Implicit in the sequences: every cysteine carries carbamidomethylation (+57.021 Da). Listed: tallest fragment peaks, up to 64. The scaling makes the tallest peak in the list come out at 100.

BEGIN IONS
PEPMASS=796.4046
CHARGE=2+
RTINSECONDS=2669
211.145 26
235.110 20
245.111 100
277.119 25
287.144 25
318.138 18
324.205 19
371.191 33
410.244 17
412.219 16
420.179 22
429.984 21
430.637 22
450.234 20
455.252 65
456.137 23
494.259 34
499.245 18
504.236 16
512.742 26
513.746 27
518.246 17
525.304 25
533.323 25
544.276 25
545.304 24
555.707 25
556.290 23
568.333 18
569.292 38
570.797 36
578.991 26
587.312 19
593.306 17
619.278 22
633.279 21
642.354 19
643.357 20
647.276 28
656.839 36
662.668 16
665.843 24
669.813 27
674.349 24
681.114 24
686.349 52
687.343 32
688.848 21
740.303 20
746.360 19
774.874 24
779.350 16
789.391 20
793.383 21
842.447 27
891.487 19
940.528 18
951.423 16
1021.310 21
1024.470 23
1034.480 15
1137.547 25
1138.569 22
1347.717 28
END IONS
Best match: LPDLDHGEFIPLPE - 90%
Elemental formula: C74H110N16O23
Theoretical neutral mass: 1590.7930 Da
Error: +1.1 ppm
Share of listed intensity explained: 23%
Backbone bonds with an ion: 4 of 13
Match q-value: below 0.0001
Protein: Pirin-like protein CC_3178 (CC_3178, P58114)
Residues: 275-288
Measured neutral mass: 1590.795 Da
Residues whose order the peaks leave open: L1-P2, D3-F9, P11-L12, P13-E14
Annotated peaks: 211.145 = b2+, 245.111 = y2+, 455.252 = y4+, 512.742 = b9++, 568.333 = y5+, 569.292 = b10++, 674.349 = b12++, 1024.470 = b9+, 1137.547 = b10+, 1347.717 = b12+

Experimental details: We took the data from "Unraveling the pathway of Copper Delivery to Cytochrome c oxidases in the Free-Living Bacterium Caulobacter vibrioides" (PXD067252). The origin of the sample is Caulobacter vibrioides NA1000. Sample details: strain: NA1000; material: whole cells. Enzymatic digestion was performed using trypsin. Instrument = timsTOF Pro.